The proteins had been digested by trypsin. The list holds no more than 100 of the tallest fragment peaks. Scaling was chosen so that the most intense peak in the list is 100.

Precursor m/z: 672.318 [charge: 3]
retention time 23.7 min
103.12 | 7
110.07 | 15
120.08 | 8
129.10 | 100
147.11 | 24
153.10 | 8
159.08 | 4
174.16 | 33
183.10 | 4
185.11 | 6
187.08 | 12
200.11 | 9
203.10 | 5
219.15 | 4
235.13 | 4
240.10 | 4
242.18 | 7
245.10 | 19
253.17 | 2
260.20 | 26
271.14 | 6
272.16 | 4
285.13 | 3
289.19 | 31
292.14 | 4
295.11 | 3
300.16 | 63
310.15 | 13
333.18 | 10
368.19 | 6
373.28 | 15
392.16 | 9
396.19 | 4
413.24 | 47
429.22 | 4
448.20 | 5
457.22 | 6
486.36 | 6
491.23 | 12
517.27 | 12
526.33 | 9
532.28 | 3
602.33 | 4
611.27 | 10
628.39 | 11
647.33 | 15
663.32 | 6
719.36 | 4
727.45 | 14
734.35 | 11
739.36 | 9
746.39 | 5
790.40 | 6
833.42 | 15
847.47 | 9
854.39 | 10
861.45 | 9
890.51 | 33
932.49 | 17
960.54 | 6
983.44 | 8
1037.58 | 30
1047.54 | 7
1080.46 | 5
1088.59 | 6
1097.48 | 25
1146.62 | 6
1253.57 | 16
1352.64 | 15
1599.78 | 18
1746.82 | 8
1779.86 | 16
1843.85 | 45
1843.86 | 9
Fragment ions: 147.11 y1, 448.20 y4, 611.27 y5, 739.36 y6, 854.39 y7, 983.44 y8, 1097.48 y9, 1253.57 y11, 1352.64 y12, 663.32 b6, 129.10 y1-H2O, 120.08 imm F
Interpretation: TAPM[Oxidation]FVVGVNEDKYN[Deamidated]GEK 0.75; or TAP[Oxidation]MFVVGVNEDKYN[Deamidated]GEK 0.15
Localization is not certain.
Measured neutral mass: 2013.932 Da